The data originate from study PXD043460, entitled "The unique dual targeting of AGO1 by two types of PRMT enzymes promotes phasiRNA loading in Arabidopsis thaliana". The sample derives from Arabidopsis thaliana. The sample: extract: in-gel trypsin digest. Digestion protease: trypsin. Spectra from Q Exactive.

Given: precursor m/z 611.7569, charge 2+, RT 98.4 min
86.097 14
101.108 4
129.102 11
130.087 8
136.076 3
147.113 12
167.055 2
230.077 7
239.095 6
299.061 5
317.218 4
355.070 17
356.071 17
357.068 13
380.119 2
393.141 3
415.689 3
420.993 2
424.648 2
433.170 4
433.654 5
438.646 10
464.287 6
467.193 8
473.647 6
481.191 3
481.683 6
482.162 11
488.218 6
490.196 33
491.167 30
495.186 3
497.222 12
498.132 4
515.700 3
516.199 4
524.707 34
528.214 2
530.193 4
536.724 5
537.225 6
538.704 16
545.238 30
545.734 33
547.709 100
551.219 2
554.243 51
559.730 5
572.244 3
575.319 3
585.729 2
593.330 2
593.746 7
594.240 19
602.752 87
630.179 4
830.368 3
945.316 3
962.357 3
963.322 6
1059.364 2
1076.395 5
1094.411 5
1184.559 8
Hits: unknown
Precursor neutral mass: 1221.499 Da